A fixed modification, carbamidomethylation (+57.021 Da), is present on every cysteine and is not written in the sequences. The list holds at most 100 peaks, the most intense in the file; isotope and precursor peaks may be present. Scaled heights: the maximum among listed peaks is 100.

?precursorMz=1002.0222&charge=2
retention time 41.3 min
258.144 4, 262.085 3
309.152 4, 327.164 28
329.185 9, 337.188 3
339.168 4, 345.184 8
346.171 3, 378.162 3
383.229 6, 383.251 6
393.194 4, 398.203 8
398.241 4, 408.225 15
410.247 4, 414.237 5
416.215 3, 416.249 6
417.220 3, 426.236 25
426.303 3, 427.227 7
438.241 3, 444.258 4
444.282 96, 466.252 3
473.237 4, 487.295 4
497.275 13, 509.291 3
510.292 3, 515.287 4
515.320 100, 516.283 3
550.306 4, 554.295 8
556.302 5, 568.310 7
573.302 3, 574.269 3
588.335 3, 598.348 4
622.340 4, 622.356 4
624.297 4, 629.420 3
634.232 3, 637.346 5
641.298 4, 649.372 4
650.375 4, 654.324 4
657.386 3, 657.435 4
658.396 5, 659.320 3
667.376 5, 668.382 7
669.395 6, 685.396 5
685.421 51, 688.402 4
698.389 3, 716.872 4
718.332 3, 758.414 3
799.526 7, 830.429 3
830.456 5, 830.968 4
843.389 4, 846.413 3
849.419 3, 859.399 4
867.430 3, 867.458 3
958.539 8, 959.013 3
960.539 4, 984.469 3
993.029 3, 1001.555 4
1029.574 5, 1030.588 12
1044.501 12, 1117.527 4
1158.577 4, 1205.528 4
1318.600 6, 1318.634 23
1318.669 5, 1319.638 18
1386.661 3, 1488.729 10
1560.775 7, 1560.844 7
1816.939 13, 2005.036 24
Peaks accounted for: 515.320 y5+, 444.282 y4+, 685.421 y7+, 327.164 b4-H2O+, 426.236 b5-H2O+, 1318.634 y12+, 1319.638 y12+ isotope, 497.275 b6-H2O+, 1816.939 y18+, 1488.729 b15+, 329.185 internal ASVA, 554.295 b7-H2O+, 958.539 y9+, 1318.600 b13+, 667.376 b8-H2O+, 685.396 b8+, 1029.574 y10+, 1205.528 b12+, 515.287 b6+, 258.144 b3+, 993.029 parent-H2O++
Suggested sequence: SVASVAGLCEACIGIAPSLK
Match confidence: 0.99
Elemental formula: C85H147N23O28S2
Monoisotopic mass: 2002.0227 Da
Intensity explained: 54%
Bonds covered: 10 of 19
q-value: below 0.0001
Taxon: Brucella abortus
Measured neutral mass: 2002.030 Da

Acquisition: This sample is of Brucella abortus origin. Experimental condition: material: cell lysate; extract: Strep-tag affinity pull-down of MpcA (MagStrep XT beads). The protein sample was treated with trypsin for digestion. The instrument in this experiment was timsTOF Pro.